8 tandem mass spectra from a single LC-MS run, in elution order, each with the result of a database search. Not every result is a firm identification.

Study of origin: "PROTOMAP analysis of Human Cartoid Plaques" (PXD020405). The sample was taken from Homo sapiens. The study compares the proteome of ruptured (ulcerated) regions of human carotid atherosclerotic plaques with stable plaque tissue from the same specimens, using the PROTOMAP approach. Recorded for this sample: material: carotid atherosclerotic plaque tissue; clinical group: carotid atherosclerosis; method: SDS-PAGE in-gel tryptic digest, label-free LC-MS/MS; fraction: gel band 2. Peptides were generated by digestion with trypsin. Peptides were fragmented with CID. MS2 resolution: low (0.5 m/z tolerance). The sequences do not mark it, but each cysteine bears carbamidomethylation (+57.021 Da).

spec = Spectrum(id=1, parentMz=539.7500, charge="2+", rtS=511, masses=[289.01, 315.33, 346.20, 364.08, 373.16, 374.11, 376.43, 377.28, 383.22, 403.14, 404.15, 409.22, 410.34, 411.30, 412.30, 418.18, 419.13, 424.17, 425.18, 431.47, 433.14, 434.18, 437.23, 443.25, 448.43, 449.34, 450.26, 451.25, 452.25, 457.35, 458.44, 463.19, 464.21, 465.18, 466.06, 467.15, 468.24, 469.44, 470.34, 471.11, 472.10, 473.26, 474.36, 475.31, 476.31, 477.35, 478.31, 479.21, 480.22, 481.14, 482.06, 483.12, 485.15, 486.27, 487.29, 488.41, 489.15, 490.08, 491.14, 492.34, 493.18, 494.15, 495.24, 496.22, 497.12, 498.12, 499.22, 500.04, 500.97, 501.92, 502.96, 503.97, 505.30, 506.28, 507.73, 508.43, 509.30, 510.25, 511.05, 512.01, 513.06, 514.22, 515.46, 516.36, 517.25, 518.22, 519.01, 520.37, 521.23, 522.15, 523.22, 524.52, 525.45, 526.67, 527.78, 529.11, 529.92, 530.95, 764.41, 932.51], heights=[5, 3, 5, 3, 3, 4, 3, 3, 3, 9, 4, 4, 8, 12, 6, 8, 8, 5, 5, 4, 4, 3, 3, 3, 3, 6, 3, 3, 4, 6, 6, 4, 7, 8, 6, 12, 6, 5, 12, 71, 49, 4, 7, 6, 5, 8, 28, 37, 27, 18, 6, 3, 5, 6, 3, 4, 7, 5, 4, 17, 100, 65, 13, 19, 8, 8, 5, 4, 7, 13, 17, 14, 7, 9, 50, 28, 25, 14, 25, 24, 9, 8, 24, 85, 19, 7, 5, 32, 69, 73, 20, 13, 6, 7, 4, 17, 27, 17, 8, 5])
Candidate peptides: not identified

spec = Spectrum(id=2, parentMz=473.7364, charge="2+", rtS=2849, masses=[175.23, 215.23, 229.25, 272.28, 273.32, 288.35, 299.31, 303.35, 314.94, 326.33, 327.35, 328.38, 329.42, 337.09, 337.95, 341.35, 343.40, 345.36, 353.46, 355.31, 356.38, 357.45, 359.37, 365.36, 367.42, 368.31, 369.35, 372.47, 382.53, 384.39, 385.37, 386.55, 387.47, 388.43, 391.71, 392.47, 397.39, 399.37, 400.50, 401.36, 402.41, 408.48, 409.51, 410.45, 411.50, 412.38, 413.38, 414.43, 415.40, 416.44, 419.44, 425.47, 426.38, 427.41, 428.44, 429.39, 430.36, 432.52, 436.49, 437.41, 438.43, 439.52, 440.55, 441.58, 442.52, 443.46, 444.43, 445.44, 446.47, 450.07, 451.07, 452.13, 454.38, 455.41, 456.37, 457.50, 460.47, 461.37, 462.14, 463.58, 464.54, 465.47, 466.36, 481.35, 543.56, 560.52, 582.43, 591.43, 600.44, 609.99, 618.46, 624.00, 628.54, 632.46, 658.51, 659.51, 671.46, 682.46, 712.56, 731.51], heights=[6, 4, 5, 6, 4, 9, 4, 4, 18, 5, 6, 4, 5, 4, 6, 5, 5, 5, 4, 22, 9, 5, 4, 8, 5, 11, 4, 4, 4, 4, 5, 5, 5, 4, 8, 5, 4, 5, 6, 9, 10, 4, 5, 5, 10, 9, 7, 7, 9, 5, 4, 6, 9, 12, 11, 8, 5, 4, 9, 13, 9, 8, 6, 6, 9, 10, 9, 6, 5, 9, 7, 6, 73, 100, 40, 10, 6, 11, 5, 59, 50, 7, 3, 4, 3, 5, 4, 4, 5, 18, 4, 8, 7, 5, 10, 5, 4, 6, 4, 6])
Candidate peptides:
1) TLCEQAPK 0.45
Assigned peaks: 215.23 b2, 443.46 y4

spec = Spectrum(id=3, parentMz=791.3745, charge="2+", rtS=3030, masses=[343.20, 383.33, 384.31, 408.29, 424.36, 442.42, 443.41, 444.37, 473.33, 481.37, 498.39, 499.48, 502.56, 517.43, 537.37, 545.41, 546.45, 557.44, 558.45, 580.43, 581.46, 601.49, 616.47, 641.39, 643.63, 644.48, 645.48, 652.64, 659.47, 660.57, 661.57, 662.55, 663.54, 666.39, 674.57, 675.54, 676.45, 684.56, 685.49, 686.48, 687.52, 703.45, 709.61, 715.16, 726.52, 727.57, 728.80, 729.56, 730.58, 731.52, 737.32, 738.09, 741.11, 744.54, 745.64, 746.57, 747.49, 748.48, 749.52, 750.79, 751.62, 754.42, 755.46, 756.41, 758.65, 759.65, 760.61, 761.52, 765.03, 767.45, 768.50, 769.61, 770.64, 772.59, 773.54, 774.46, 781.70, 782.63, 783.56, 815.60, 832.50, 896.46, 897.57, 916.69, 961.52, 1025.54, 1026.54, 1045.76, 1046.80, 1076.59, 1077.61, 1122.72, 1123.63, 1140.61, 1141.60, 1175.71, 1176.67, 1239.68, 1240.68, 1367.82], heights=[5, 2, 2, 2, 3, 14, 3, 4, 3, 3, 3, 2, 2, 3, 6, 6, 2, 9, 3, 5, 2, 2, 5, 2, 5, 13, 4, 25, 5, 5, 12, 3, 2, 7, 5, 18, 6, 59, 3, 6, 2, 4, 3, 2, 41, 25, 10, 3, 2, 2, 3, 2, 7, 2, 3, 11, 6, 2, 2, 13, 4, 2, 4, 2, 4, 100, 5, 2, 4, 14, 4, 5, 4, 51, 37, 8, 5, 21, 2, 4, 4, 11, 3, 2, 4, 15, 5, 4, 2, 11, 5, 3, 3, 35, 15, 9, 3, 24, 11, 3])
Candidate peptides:
1) TLKVDEETENTM(ox)R 0.99
Assigned peaks: 424.36 b4-H2O, 442.42 b4, 443.41 b4 isotope, 537.37 y4, 557.44 b5, 558.45 b5 isotope, 666.39 y5, 675.54 y11-H2O++, 684.56 y11++, 686.48 b6, 687.52 b6 isotope, 749.52 y6-H2O, 767.45 y6, 768.50 y6 isotope, 782.63 prec-H2O++, 815.60 b7, 896.46 y7, 897.57 y7 isotope, 916.69 b8, 1025.54 y8, 1026.54 y8 isotope, 1140.61 y9, 1239.68 y10, 1240.68 y10 isotope

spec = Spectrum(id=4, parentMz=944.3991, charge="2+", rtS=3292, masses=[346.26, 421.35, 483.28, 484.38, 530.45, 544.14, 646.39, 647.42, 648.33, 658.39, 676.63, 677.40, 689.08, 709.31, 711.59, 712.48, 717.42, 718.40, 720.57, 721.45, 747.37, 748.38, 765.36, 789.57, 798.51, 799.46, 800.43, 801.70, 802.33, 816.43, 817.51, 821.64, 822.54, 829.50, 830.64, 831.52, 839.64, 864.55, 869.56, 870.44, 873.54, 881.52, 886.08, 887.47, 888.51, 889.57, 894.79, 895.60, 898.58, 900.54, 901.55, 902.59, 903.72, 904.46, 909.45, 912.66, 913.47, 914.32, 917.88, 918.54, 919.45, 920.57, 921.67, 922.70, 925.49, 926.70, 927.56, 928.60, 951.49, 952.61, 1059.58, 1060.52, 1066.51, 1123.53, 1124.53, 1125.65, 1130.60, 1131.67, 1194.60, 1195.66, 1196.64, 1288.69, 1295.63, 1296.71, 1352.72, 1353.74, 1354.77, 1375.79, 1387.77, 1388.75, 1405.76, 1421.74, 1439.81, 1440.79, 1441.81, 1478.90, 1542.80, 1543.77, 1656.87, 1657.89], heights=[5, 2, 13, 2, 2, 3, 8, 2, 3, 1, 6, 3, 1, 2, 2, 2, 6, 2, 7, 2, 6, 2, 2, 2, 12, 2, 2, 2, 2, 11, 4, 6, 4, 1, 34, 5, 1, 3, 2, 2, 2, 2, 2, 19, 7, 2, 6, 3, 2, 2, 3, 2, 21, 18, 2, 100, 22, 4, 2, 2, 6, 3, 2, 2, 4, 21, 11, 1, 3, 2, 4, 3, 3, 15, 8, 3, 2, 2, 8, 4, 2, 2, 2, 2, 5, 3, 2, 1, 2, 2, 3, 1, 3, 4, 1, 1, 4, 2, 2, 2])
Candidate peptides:
1) VEGYSGTAGDSM(ox)AYHNGR 0.99
Assigned peaks: 346.26 y3, 483.28 y4, 484.38 y4 isotope, 646.39 y5, 647.42 y5 isotope, 648.33 y12++, 717.42 y6, 718.40 y6 isotope, 747.37 b8-H2O, 748.38 b8-H2O isotope, 765.36 b8, 830.64 y16++, 864.55 y7, 909.45 a10, 919.45 b10-H2O, 920.57 b10-H2O isotope, 951.49 y8, 952.61 y8 isotope, 1066.51 y9, 1123.53 y10, 1124.53 y10 isotope, 1194.60 y11, 1195.66 y11 isotope, 1295.63 y12, 1296.71 y12 isotope, 1352.72 y13, 1353.74 y13 isotope, 1405.76 b14, 1542.80 b15, 1543.77 b15 isotope

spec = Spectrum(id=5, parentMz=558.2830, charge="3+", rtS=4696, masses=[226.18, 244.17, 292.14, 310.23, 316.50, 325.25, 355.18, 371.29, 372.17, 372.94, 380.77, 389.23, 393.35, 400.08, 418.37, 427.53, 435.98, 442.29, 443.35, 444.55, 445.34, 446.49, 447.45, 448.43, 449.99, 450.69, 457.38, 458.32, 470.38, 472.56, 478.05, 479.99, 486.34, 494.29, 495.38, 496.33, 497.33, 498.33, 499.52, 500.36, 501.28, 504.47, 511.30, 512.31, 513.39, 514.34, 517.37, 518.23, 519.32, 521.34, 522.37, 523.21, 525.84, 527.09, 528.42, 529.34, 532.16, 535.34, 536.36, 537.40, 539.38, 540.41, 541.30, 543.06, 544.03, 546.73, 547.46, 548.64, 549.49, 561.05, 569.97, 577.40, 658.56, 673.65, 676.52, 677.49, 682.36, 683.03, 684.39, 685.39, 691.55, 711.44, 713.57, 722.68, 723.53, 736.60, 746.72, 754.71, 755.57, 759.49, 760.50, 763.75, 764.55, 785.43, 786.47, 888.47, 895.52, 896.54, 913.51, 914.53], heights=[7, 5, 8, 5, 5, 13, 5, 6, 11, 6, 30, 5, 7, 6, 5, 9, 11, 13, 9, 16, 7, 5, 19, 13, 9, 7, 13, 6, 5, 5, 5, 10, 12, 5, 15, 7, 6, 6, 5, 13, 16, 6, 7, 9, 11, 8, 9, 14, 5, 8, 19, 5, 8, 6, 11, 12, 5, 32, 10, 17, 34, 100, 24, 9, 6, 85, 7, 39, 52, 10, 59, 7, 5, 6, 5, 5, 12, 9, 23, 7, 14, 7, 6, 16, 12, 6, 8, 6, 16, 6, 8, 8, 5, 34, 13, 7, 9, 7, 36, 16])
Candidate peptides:
1) YKDQPQQTFNIYK 0.99
Assigned peaks: 310.23 y2, 380.77 b6++, 389.23 b3-H2O, 393.35 y6++, 457.38 y7++, 486.34 b8-H2O++, 495.38 b8++, 518.23 b4-NH3, 521.34 y8++, 535.34 b4, 536.36 b4 isotope, 537.40 y4, 569.97 y9++, 682.36 b11++ or y11-H2O++, 684.39 y5, 685.39 y5 isotope, 691.55 y11++, 760.50 b6, 785.43 y6, 786.47 y6 isotope, 888.47 b7, 913.51 y7, 914.53 y7 isotope

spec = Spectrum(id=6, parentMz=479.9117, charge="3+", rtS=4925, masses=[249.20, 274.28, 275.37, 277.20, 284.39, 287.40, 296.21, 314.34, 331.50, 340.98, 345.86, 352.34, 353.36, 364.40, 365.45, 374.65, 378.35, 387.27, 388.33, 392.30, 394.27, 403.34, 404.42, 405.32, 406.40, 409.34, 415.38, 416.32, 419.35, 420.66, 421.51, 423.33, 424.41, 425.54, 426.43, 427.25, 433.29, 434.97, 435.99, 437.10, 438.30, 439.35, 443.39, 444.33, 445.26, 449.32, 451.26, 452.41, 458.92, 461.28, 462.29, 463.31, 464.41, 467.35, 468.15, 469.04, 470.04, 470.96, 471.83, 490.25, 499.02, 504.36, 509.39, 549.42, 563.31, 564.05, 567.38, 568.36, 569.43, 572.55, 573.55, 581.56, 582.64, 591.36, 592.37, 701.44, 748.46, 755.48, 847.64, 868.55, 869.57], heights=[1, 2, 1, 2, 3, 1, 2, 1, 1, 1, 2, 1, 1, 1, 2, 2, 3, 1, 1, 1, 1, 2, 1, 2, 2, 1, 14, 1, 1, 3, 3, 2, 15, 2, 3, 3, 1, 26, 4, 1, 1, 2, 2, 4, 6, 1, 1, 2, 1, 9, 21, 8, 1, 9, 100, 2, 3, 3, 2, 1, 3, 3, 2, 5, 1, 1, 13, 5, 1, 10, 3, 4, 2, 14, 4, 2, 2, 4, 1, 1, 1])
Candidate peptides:
1) YLSPDATVSTEVR 0.90
Assigned peaks: 277.20 b2, 345.86 y6++, 403.34 y3, 415.38 b8-H2O++, 424.41 b8++, 461.28 b4, 468.15 b9++, 504.36 y4, 572.55 y11-H2O++, 581.56 y11++, 591.36 y5, 592.37 y5 isotope

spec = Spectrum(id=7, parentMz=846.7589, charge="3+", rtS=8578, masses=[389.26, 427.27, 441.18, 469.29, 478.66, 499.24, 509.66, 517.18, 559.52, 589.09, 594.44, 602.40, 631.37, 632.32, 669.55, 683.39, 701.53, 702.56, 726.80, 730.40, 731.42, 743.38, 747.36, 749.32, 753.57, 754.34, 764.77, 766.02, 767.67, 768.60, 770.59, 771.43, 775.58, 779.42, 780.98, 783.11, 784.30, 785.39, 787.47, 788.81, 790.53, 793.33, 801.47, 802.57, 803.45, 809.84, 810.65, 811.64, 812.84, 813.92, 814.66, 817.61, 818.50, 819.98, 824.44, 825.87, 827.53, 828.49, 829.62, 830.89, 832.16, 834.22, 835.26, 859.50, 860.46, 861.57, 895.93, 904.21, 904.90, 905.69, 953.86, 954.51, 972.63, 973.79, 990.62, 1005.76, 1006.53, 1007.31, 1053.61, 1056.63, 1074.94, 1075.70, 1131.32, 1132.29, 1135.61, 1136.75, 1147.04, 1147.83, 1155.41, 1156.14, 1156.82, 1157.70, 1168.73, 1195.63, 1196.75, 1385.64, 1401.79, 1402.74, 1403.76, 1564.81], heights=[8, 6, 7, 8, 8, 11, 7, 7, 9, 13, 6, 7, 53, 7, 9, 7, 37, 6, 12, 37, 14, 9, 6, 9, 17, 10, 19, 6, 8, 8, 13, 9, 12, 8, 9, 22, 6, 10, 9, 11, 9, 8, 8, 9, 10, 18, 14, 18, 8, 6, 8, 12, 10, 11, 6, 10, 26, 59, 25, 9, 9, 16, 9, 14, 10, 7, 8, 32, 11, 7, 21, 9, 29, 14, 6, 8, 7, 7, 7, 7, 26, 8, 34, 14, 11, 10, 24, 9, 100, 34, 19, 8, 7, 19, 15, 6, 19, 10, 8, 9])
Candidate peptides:
1) LGVLYWKLDADKYENDPELEK 0.80
Assigned peaks: 389.26 y3, 701.53 b12++, 730.40 y6, 731.42 y6 isotope, 904.21 y15++, 904.90 b15++

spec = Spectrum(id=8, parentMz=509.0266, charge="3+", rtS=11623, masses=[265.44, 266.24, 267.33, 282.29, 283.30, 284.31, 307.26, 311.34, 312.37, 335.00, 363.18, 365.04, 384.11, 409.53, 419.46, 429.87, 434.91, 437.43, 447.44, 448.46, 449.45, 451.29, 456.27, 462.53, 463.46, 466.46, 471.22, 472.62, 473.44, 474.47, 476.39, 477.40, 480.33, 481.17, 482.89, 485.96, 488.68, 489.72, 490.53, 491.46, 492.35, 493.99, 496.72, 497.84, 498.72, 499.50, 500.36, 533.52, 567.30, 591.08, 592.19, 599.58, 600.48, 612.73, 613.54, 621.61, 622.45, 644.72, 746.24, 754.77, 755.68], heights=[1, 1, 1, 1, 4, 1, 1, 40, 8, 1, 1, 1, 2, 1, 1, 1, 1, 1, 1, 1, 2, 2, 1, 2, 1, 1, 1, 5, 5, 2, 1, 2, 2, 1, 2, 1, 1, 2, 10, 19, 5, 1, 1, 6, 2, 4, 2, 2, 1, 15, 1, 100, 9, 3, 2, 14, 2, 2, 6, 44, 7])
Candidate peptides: unknown